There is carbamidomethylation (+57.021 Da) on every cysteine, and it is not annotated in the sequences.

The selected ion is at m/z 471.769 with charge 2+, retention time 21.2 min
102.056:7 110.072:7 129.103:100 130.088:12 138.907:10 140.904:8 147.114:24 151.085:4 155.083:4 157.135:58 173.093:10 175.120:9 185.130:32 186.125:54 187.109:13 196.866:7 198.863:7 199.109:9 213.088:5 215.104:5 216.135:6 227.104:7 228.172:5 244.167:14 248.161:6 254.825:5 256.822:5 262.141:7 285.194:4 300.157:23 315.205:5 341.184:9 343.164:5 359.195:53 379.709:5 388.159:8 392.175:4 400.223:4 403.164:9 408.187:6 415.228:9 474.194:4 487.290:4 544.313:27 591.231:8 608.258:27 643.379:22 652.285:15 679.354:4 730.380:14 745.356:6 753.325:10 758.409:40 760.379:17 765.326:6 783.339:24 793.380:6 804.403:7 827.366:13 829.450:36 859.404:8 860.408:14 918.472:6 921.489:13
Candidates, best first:
- IADVGKPDK, 99%
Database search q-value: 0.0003 | From protein: Phosphatidyl synthase (SRG1, A0A1D8PNE5) | Protein positions: 436-444 | Protein's organism: Candida albicans | Precursor neutral mass: 941.523 Da | Order not fixed by the main ion series: none
Peaks accounted for:
102.056 7 unknown
110.072 7 unknown
129.103 100 y1-H2O
130.088 12 y1-NH3
138.907 10 unknown
140.904 8 unknown
147.114 24 y1
151.085 4 unknown
155.083 4 unknown
157.135 58 a2
173.093 10 unknown
175.120 9 unknown
185.130 32 b2
186.125 54 unknown
187.109 13 unknown
196.866 7 unknown
198.863 7 unknown
199.109 9 unknown
213.088 5 unknown
215.104 5 unknown
216.135 6 unknown
227.104 7 unknown
228.172 5 unknown
244.167 14 unknown
248.161 6 unknown
254.825 5 unknown
256.822 5 unknown
262.141 7 y2
285.194 4 int VGK
300.157 23 b3
315.205 5 unknown
341.184 9 y3-H2O
343.164 5 int ADVG
359.195 53 y3
379.709 5 y7²⁺
388.159 8 unknown
392.175 4 unknown
400.223 4 int DVGK
403.164 9 unknown
408.187 6 unknown
415.228 9 y8²⁺
474.194 4 unknown
487.290 4 y4
544.313 27 y5
591.231 8 unknown
608.258 27 unknown
643.379 22 y6
652.285 15 unknown
679.354 4 unknown
730.380 14 unknown
745.356 6 unknown
753.325 10 unknown
758.409 40 y7
760.379 17 unknown
765.326 6 unknown
783.339 24 unknown
793.380 6 unknown
804.403 7 unknown
827.366 13 unknown
829.450 36 y8
859.404 8 unknown
860.408 14 unknown
918.472 6 unknown
921.489 13 unknown

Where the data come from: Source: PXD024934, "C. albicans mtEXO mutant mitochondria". This sample is of Candida albicans origin. Digestion of the proteins employed trypsin. The peptide ions were fragmented by HCD; the mass spectrometer was LTQ Orbitrap Elite.